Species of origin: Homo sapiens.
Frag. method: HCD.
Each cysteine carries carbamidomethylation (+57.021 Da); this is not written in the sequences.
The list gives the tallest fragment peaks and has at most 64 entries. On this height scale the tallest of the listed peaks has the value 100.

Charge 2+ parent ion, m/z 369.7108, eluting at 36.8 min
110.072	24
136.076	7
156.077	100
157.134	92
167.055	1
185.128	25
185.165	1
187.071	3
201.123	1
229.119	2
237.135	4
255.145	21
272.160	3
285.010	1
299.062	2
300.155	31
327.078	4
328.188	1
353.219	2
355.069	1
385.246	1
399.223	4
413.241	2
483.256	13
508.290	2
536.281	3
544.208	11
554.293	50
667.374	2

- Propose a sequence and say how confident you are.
    ALADLVH | almost certain, 99%

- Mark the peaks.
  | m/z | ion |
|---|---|
| 156.077 | y1 |
| 255.145 | y2 |
| 483.256 | y4 |
| 554.293 | y5 |
| 667.374 | y6 |
| 185.128 | b2 |
| 237.135 | y2-H2O |
| 536.281 | y5-H2O |
| 157.134 | a2 |
| 187.071 | internal AD |
| 201.123 | internal DL-CO |
| 229.119 | internal DL |
| 300.155 | internal LAD |
| 328.188 | internal DLV |
| 399.223 | internal ADLV |
| 413.241 | internal LADL |
| 110.072 | immonium H |

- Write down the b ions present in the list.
  b2.

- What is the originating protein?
  Ferrochelatase, mitochondrial (FECH, P22830), residues 380 to 386.

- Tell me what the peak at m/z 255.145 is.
  m/z 255.145 is assigned as y2, that is, the last 2 residues (VH), charge 1+.

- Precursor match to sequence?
  Taking 369.7109 as the calculated m/z, the error equals -0.2 ppm.